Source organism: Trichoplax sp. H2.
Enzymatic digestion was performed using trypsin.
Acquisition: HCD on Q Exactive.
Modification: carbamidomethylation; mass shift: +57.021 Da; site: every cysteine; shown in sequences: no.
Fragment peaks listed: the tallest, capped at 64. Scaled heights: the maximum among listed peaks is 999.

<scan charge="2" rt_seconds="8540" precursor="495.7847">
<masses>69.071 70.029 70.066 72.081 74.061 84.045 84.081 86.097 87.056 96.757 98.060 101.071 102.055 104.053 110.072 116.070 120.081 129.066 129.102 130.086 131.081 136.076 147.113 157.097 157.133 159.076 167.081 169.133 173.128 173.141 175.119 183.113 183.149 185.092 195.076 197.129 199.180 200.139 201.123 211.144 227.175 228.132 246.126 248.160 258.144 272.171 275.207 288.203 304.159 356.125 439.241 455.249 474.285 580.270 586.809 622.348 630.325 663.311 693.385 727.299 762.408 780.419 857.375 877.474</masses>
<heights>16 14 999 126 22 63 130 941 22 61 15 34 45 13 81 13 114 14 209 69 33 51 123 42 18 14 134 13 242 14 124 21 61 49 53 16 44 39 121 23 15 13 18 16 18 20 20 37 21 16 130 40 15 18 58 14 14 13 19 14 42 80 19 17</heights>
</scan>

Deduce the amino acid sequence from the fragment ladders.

The precursor's neutral mass is 989.555 Da, given m/z 495.7847 and charge 2+.

y series (read from the C-terminus; start 19.018, water plus a proton):
y1 147.113: +128.095 = K
y2 248.160: +101.047 = T
y? 622.348: +374.188 = an open gap
y? 693.385: +71.037 = A
y? 780.419: +87.034 = S
y? 877.474: +97.055 = P
Last y ion to whole peptide (MH+): 113.09 = L/I

b-ion series, N-terminus onward, starting at 1.007 (a proton):
b2 211.144: +210.137 = a gap that could be L/I + P
b? 630.325: +419.181 = an open gap
Beyond the last b ion, up to the whole peptide (MH+, less water): 342.23 = an open gap

Given the precursor mass, the b ion at 630.325 and the y ion at 622.348 break bonds that are 261.10 apart: a gap that could be F + N
Given the precursor mass, the b ion at 630.325 and the y ion at 248.160 break bonds that are 113.08 apart: L/I

Result: LPSA[261.10 Da]LTK, incomplete where a mass is shown. L = Leu or Ile.

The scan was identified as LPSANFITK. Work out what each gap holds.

NF accounts for the 261.10 gap (calc. 261.111).
The whole peptide comes to 989.555 Da, against 989.555 measured.

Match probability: 0.99
Peak annotations:
- y1 +K, 147.113
- y2 +T, 248.160
- y5 +NFI, 622.348
- y6 +A, 693.385
- y7 +S, 780.419
- y8 +P, 877.474
- y8(2+), 439.241
- b2 +LP, 211.144
- b6, 630.325
- y1-H2O, 129.102
- y1-NH3, 130.086
- y7-H2O, 762.408
- a2, 183.149
- SA-CO internal, 131.081
- PS-CO internal, 157.097
- SA internal, 159.076
- PS-H2O internal, 167.081
- PS internal, 185.092
- imm P, 70.066
- imm T, 74.061
- imm K-NH3, 84.081
- imm L/I, 86.097
- imm N, 87.056
- imm F, 120.081